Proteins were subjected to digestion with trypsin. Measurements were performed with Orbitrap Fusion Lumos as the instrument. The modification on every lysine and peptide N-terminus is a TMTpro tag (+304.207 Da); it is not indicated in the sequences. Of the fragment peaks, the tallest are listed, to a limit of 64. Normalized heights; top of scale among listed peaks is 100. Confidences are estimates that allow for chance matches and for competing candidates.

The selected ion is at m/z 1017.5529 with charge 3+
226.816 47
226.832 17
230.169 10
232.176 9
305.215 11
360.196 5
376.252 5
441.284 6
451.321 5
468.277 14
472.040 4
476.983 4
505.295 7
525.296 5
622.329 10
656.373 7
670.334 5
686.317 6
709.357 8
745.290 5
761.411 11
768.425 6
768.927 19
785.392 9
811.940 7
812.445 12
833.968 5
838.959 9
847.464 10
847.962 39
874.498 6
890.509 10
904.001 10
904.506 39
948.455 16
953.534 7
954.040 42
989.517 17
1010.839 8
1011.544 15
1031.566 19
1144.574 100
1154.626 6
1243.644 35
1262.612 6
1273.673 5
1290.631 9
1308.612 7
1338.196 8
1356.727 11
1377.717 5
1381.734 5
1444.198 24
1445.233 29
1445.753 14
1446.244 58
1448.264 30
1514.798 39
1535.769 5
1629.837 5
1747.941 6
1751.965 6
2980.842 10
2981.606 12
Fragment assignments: [(360.20, "y3 +NAR"), (622.33, "y5 +YV"), (785.39, "y6 +Y"), (948.46, "y7 +Y"), (1144.57, "y9 +PV"), (1243.64, "y10 +V"), (1356.73, "y11 +I"), (1514.80, "y13 +SA"), (1629.84, "y14 +D"), (1031.57, "y15++ +K"), (1273.67, "y19++"), (1338.20, "y20++ +E"), (376.25, "b1 +A"), (505.30, "b2 +E"), (761.41, "b4 +QQ"), (874.50, "b5 +L"), (989.52, "b6 +D"), (768.93, "b8++ +KD"), (812.45, "b9++ +S"), (847.96, "b10++ +A"), (904.51, "b11++ +I"), (954.04, "b12++ +V"), (838.96, "b10-H2O++"), (1011.54, "parent-H2O+++"), (686.32, "int. PVYYY"), (305.22, "tag ion")]
Best candidate: AEQQLDKDSAIVPVYYYVNAR (confidence 99%)
Chemical formula: C126[13C]14H218N30[15N]4O41
Calculated monoisotopic mass: 3049.6370 Da
Mass error: -0.0 ppm
Share of listed intensity explained: 53%
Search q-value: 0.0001
Order taken from the database: P13-V14, Y17-V18, N19-R21